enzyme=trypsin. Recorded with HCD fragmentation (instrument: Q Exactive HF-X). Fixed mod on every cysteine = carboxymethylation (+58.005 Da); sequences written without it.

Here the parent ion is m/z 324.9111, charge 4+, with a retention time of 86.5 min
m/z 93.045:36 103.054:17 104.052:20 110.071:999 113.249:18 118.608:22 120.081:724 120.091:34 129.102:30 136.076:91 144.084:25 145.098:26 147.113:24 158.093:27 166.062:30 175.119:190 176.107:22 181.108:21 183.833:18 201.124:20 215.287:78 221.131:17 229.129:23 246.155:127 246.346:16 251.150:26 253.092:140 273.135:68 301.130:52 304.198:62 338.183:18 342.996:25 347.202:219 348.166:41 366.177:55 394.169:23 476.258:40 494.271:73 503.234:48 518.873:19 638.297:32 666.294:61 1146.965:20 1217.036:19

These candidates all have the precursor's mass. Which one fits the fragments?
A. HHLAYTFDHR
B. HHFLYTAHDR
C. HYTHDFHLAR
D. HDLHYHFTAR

D
Ion matches (b and y): 1 for A, 1 for B, 3 for C and 8 for D.

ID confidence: firm, 99%
Annotation: 110.07 imm H, 120.08 imm F, 136.08 imm Y, 158.09 y1-NH3, 175.12 y1, 229.13 y2-NH3, 246.16 y2, 251.15 internal LH, 253.09 b2, 273.14 internal HY-CO, 301.13 internal HY, 338.18 a3, 347.20 y3, 348.17 b3-H2O, 366.18 b3, 476.26 y4-H2O, 494.27 y4, 503.23 b4, 666.29 b5